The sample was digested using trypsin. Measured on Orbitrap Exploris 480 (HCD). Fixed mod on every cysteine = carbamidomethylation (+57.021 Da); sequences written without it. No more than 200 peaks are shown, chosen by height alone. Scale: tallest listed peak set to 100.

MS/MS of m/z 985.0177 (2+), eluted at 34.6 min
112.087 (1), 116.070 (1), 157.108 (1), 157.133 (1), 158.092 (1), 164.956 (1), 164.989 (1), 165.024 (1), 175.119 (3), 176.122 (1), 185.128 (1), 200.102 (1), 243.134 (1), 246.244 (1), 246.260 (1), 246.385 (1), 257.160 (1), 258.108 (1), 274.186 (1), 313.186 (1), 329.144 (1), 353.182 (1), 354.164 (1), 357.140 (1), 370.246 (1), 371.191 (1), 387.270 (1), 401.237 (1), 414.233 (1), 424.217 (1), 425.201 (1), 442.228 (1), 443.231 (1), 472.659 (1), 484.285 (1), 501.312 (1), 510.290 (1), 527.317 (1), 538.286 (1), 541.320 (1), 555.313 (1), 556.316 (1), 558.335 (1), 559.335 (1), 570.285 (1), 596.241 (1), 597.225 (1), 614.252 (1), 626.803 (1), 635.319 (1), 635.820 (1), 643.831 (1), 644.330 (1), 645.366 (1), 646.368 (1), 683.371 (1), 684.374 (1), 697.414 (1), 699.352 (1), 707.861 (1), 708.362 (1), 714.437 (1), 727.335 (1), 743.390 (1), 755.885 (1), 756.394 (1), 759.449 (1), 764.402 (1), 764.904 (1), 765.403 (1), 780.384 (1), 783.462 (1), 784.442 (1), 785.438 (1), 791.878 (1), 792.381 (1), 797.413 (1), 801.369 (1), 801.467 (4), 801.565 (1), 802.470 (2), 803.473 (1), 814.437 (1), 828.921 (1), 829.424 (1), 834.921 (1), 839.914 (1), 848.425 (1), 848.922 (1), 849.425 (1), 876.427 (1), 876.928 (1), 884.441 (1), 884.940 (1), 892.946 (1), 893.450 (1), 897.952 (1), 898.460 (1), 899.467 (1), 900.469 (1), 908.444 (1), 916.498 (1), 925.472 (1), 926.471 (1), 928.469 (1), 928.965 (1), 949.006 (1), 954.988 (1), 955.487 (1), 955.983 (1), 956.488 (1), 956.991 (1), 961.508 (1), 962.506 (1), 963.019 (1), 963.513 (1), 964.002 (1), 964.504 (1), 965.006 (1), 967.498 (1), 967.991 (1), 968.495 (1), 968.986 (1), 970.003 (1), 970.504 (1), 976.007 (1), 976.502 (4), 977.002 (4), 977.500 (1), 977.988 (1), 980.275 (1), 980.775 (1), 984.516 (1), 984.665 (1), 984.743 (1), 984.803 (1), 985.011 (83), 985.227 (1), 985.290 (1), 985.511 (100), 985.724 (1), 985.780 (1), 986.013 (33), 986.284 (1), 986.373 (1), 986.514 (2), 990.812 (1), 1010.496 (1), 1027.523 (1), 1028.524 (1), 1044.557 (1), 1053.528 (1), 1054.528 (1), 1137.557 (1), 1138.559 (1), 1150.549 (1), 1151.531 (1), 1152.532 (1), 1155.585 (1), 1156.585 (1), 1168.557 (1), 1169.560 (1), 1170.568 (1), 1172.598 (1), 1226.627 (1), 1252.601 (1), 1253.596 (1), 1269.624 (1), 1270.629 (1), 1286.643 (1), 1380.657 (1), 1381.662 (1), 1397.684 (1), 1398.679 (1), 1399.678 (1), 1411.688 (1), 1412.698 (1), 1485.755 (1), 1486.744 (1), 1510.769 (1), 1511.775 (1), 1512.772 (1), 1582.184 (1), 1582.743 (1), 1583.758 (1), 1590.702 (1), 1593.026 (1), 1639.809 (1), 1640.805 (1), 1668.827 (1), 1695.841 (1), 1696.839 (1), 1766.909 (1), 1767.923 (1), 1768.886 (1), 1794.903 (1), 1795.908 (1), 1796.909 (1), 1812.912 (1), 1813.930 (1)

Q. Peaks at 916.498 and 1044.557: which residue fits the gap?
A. Delta = 128.059; match: glutamine (Q) (residue mass 128.059).

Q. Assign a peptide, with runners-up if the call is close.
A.
- LAQELQNQQDSRGNIVR, 99%

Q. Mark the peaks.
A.
Imm-R-NH3: 112.087
y1-H2O: 157.108
a2: 157.133
y1-NH3: 158.092
y1: 175.119
y1 M+1: 176.122
b2: 185.128
int(AQ): 200.102
int(EL): 243.134
y2-NH3: 257.160
int(QE): 258.108
y2: 274.186
b3: 313.186
int(AQE): 329.144
int(QEL-H2O): 353.182
y3-NH3: 370.246
int(QEL): 371.191
y3: 387.270
a4: 414.233
b4-H2O: 424.217
b4-NH3: 425.201
b4: 442.228
b4 M+1: 443.231
y4-NH3: 484.285
y4: 501.312
a5: 527.317
b5-NH3: 538.286
b5: 555.313
b5 M+1: 556.316
y5: 558.335
y5 M+1: 559.335
y11-NH3++: 635.319
y11-NH3++ M+1: 635.820
y11++: 643.831
y11++ M+1: 644.330
b6: 683.371
b6 M+1: 684.374
y6-NH3: 697.414
y12-NH3++: 699.352
y12++: 707.861
y12++ M+1: 708.362
y6: 714.437
y13-NH3++: 755.885
y13++: 764.402
y13++ M+1: 764.904
y13++ M+2: 765.403
b7-NH3: 780.384
y7-H2O: 783.462
y7-NH3: 784.442
y7-NH3 M+1: 785.438
b14++: 791.878
b7: 797.413
y7: 801.467
y7 M+1: 802.470
y7 M+2: 803.473
y14++: 828.921
y14++ M+1: 829.424
b15-NH3++: 839.914
b15++: 848.425
b15++ M+1: 848.922
b15++ M+2: 849.425
y15-NH3++: 884.441
y15-NH3++ M+1: 884.940
y15++: 892.946
y15++ M+1: 893.450
b16++: 897.952
b16++ M+1: 898.460
y8-NH3: 899.467
y8-NH3 M+1: 900.469
b8-NH3: 908.444
y8: 916.498
b8: 925.472
b8 M+1: 926.471
y16++: 928.469
y16++ M+1: 928.965
precursor-H2O++: 976.007
precursor-NH3++: 976.502
precursor-NH3++ M+1: 977.002
precursor-NH3++ M+2: 977.500
precursor++: 985.011
precursor++ M+1: 985.511
precursor++ M+2: 986.013
precursor++ M+3: 986.514
y9-NH3: 1027.523
y9-NH3 M+1: 1028.524
y9: 1044.557
b9: 1053.528
b10-H2O: 1150.549
b10-NH3: 1151.531
b10-NH3 M+1: 1152.532
y10-NH3: 1155.585
y10-NH3 M+1: 1156.585
b10: 1168.557
b10 M+1: 1169.560
b10 M+2: 1170.568
y11-NH3: 1269.624
y11-NH3 M+1: 1270.629
y11: 1286.643
y12-NH3: 1397.684
y12-NH3 M+1: 1398.679
y12-NH3 M+2: 1399.678
b12: 1411.688
b12 M+1: 1412.698
y13-NH3: 1510.769
y13-NH3 M+1: 1511.775
y13-NH3 M+2: 1512.772
b14: 1582.743
b14 M+1: 1583.758
y14-NH3: 1639.809
y14-NH3 M+1: 1640.805
b15: 1695.841
b15 M+1: 1696.839
a16: 1766.909
a16 M+1: 1767.923
b16: 1794.903
b16 M+1: 1795.908
b16 M+2: 1796.909

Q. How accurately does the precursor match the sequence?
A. The mass error is +3.6 ppm, as the calculated m/z is 985.0141.

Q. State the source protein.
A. Cruciferin CRU1 (CRU1, P33525, Brassica napus), residues 269 to 285; the same sequence is also encoded elsewhere (other genes: 6).